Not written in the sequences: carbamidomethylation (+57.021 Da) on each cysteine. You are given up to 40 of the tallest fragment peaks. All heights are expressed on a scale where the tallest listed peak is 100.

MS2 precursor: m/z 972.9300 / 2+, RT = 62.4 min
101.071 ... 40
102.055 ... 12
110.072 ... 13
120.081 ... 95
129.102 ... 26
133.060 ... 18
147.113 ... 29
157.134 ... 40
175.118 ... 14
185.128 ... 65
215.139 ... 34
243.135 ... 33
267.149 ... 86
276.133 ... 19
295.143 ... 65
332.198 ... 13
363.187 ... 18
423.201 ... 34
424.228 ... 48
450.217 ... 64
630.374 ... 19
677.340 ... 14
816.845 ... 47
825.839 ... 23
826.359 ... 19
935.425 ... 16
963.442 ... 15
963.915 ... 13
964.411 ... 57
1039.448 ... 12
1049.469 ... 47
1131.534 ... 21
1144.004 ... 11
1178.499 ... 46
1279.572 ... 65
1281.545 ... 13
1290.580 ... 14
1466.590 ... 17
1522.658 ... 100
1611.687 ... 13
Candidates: {"FFQGGETENEENLSSEK": "99%"}
Formula: C82H121N21O34 | Precursor mass error: +3.6 ppm | Explained intensity: 66% | Precursor neutral mass: 1943.845 Da
Matched peaks: 1522.66 y14, 120.08 immonium F, 267.15 a2, 295.14 b2, 1279.57 y11, 450.22 y4, 964.41 p-NH3++, 816.85 y15-H2O++, 1049.47 y9, 1178.50 y10, 101.07 immonium Q, 423.20 b3, 147.11 y1, 129.10 y1-H2O, 276.13 int FQ, 363.19 y3, 935.43 y8, 677.34 y6, 963.92 p-H2O++, 102.06 immonium E

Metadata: Organism: Homo sapiens. The sample: material: formalin-fixed paraffin-embedded tumor tissue; clinical group: diffuse large B-cell lymphoma; mixed: patient tumor and super-SILAC cell line standard; extract: tryptic peptides, strong anion exchange fractionation. Fragmentation = HCD.